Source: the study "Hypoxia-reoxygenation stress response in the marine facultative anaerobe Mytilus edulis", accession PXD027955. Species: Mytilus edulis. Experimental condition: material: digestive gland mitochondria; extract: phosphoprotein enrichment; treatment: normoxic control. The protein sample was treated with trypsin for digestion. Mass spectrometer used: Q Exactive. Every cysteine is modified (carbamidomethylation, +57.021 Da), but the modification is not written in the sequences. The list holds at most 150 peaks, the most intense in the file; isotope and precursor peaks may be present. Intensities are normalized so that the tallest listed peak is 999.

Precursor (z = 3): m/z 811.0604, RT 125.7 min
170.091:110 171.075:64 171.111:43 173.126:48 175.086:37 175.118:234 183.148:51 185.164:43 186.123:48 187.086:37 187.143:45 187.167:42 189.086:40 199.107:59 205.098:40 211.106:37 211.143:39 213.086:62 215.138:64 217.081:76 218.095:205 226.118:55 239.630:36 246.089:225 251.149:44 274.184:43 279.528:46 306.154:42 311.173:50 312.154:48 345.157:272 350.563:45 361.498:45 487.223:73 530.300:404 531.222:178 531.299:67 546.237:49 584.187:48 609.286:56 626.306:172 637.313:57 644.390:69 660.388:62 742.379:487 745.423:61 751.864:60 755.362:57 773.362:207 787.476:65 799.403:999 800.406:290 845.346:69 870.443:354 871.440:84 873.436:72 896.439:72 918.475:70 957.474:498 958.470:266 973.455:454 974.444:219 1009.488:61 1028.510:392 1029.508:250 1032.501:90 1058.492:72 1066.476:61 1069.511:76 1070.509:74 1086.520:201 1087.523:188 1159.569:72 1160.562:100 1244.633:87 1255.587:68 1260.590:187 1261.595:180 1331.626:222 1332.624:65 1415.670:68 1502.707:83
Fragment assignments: int. IG = 171.111; y1+ = 175.118; int. TL-CO = 187.143; int. PD = 213.086; int. TL = 215.138; a2+ = 218.095; int. AGP = 226.118; b2+ = 246.089; y2+ = 274.184; b3+ = 345.157; y4+ = 530.300; b5+ = 531.222; y4+ 13C = 531.299; y6+ = 742.379; y7+ = 799.403; y7+ 13C = 800.406; y8+ = 870.443; y8+ 13C = 871.440; y9+ = 957.474; y9+ 13C = 958.470; y10+ = 1028.510; y10+ 13C = 1029.508; b13-NH3+ = 1255.587; y12+ = 1260.590; y12+ 13C = 1261.595; y13+ = 1331.626; y13+ 13C = 1332.624
Best candidate: NMVDAIGANTLATMASAGPDQQVR [confident, 99%]
Modified residues: none | Chemical formula: C99H167N31O36S2 | Matched intensity: 59% | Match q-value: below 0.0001